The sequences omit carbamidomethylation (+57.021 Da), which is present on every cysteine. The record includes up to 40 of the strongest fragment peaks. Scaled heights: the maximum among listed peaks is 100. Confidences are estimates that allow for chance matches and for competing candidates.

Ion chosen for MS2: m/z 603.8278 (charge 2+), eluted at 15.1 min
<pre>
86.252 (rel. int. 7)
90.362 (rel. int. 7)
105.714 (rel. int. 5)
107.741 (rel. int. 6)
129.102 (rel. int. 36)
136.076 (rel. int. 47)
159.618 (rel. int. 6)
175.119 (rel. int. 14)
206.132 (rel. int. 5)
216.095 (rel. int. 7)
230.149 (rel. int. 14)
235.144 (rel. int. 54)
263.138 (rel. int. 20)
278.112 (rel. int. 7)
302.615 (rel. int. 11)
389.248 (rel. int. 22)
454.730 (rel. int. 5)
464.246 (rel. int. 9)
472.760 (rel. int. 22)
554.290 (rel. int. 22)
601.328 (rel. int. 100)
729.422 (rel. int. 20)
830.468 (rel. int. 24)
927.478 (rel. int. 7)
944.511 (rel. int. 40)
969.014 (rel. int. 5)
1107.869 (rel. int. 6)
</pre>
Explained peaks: y1 = 175.119, y3 = 389.248, y5 = 601.328, y6 = 729.422, y7 = 830.468, y8 = 944.511, y8(2+) = 472.760, y9(2+) = 554.290, b2 = 263.138, y8-17 = 927.478, y8-17(2+) = 464.246, a2 = 235.144, int(NT) = 216.095, int(TK) = 230.149, int(YN) = 278.112, immonium Y = 136.076
Best candidate: VYNTKPDLTR (confidence 0.99)
Calculated mass: 1205.6404 Da
Bond coverage: 7 of 9
From protein: Peptidase M20 dimerisation domain-containing protein (ASPBRDRAFT_164186, A0A1L9U3D3)
Protein positions: 372-381
Protein's organism: Aspergillus brasiliensis
Neutral mass: 1205.641 Da

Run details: Sample source (organism): Aspergillus brasiliensis CBS 101740. The sample: strain: CBS 101740; material: conidia; treatment: pulsed light; dose: 1.24 J/cm2. Digestion of the proteins employed trypsin. Measurements were performed with Q Exactive HF as the instrument.